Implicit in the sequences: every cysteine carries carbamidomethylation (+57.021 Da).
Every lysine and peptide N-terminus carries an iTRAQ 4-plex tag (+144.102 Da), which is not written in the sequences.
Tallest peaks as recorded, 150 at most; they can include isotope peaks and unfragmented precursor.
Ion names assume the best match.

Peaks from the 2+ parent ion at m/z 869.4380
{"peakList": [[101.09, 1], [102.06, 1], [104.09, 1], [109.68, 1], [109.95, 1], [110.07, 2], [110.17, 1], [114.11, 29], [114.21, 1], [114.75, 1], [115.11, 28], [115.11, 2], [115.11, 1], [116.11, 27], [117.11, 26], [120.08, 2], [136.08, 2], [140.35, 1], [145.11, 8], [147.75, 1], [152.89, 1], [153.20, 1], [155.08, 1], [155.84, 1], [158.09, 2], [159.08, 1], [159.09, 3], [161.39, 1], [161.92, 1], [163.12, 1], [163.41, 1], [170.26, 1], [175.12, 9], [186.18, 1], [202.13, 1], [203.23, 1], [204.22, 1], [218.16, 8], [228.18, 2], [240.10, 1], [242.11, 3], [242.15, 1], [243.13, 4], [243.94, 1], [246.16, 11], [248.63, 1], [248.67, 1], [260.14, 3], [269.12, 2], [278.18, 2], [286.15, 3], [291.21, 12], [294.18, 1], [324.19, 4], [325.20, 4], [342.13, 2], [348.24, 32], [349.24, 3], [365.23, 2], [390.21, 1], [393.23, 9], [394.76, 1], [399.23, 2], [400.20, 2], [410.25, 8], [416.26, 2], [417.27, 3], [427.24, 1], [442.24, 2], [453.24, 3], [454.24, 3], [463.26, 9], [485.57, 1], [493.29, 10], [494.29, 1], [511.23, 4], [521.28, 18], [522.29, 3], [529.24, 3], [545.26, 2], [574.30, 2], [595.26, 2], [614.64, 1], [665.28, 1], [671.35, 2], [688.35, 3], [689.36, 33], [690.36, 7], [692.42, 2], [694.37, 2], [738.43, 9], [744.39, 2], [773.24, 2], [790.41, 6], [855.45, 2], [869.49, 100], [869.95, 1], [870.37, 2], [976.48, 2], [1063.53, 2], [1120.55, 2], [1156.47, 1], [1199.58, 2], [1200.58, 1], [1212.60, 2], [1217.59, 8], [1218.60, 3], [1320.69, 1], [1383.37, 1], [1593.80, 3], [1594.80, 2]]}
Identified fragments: 291.21 is y1 +K, 348.24 is y2 +G, 463.26 is y3 +D, 689.36 is y5 +PE, 790.41 is y6 +T, 976.48 is y7 +W, 1120.55 is y9 +GS, 1217.59 is y10 +P, 246.16 is b1 +T, 393.23 is b2 +F, 521.28 is b3 +Q, 574.30 is y4-H2O, 671.35 is y5-H2O, 1199.58 is y10-H2O, 218.16 is a1, 365.23 is a2, 493.29 is a3, 155.08 is int. PG, 242.11 is int. PGS, 342.13 is int. PED, 529.24 is int. PGSWT, 102.06 is E immonium, 120.08 is F immonium, 159.09 is W immonium, 145.11 is cleaved tag, 114.11 is tag reporter, 115.11 is tag reporter, 115.11 is tag reporter, 115.11 is tag reporter, 116.11 is tag reporter, 117.11 is tag reporter, 349.24 is y2 M+1, 494.29 is a3 M+1, 522.29 is b3 M+1, 690.36 is y5 M+1, 1200.58 is y10-H2O M+1, 1218.60 is y10 M+1
Proposed sequence: TFQPGSWTPEDGK
Conf.: 99%
Monoisotopic mass: 1736.8613 Da
Mass error: +0.1 ppm
Intensity explained: 57%
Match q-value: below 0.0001
Protein: NADH dehydrogenase [ubiquinone] 1 alpha subcomplex assembly factor 2 (Ndufaf2, Q59J78)
Precursor neutral mass: 1736.861 Da
Residues whose order the peaks leave open: G5-S6, P9-E10

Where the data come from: The specimen is from Mus musculus. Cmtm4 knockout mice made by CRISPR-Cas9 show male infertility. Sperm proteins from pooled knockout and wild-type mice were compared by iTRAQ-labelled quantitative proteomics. Sample conditions: material: sperm; itraq mix: Cmtm4 knockout and wild type. The peptides result from digestion with trypsin. The measurements were made on Q Exactive.